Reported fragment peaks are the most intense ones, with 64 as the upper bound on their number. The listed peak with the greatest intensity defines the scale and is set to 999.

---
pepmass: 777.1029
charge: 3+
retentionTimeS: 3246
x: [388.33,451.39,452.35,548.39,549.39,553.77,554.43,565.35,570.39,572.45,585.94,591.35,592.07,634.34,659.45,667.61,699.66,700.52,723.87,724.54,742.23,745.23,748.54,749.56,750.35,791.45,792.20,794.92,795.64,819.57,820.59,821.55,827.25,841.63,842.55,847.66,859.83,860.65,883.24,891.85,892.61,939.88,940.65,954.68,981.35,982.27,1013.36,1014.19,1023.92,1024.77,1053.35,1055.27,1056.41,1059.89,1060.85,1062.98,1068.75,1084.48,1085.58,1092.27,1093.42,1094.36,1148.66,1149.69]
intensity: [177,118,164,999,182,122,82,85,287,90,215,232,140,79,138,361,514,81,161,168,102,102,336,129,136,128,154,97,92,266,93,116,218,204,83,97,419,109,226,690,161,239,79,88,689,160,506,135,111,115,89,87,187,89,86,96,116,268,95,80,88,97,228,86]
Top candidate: no confident match

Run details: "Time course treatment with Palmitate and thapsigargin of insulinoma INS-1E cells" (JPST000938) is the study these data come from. The sample was sourced from Rattus rattus. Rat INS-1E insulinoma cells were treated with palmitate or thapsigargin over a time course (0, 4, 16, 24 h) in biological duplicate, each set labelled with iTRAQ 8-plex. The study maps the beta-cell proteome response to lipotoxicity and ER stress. Experimental condition: material: INS-1E insulinoma cells; strain: INS-1E. Proteins were subjected to digestion with trypsin. Fragmentation: CID; instrument: LTQ Orbitrap Velos. Fragment masses are of low resolution, good to about 0.5 m/z.